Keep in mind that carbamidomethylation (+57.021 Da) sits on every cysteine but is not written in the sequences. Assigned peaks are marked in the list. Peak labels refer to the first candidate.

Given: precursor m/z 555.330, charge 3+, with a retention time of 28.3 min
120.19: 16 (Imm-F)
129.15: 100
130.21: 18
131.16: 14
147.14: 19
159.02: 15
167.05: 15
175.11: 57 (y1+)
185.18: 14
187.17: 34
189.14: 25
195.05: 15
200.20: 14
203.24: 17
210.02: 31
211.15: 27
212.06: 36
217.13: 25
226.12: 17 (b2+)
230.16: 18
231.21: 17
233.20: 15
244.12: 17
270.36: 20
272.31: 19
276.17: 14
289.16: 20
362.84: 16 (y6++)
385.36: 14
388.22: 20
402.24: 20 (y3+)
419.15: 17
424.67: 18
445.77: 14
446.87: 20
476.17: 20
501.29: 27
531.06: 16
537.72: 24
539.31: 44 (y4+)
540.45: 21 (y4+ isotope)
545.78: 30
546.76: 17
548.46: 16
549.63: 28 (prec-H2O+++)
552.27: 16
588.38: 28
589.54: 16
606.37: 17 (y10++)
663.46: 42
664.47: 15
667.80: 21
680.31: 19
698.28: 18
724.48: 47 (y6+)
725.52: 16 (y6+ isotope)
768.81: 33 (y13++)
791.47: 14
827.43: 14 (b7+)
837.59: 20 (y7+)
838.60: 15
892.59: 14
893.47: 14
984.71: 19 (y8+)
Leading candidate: KPNLQVFLGKHNLR
Conf.: very strong
Modified residues: none | Molecular formula: C76H126N24O18 | Theoretical neutral mass: 1662.9682 Da | Share of listed intensity explained: 27% | Bond coverage: 9 of 13 | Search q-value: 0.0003 | Protein: Kallikrein-6 (KLK6, Q92876) | Species: Homo sapiens | Order not shown by the fragments: N3-L4, Q5-V6, G9-K10, N12-L13

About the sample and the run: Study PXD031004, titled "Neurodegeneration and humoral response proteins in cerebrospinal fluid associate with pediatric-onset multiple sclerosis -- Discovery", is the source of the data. The sample is from Homo sapiens. Sample details: material: cerebrospinal fluid; time: first demyelinating attack. Digested with trypsin. Measured on Orbitrap Fusion. MS2 resolution: low (0.5 m/z tolerance).